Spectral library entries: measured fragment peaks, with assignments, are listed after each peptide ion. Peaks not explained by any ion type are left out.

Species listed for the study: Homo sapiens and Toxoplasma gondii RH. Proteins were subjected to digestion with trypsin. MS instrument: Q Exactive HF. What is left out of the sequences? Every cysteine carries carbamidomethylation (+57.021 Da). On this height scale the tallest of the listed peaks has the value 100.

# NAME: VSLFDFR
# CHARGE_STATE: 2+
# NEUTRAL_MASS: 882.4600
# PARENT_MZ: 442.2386
784.401 Th, 100 <y6>
766.389 Th, 12 <y6-H2O>
697.366 Th, 39 <y5>
584.281 Th, 30 <y4>
567.259 Th, 4 <y4-NH3>
463.219 Th, 1 <int(SLFD)>
437.212 Th, 8 <y3>
420.189 Th, 2 <y3-NH3>
376.185 Th, 2 <int(LFD)>
322.188 Th, 62 <y2>
305.160 Th, 5 <y2-NH3>
282.182 Th, 2 <b3-H2O>
263.104 Th, 2 <int(FD)>
261.159 Th, 1 <int(LF)>
233.165 Th, 1 <int(LF-CO)>
201.124 Th, 5 <int(SL)>
187.108 Th, 2 <b2>
175.119 Th, 5 <y1>
173.129 Th, 6 <int(SL-CO)>
159.113 Th, 4 <a2>
120.081 Th, 5 <imm F>
$$$$
Confidence: 99%

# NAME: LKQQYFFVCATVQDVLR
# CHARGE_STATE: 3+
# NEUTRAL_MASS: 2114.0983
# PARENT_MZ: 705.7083
1061.539 Th, 100 <y9>
901.511 Th, 58 <y8>
830.475 Th, 64 <y7>
808.429 Th, 21 <b6>
729.432 Th, 30 <y6>
630.361 Th, 41 <y5>
502.302 Th, 5 <y4>
387.271 Th, 6 <y3>
175.119 Th, 5 <y1>
136.076 Th, 6 <imm Y>
120.081 Th, 12 <imm F>
$$$$
Confidence: 99%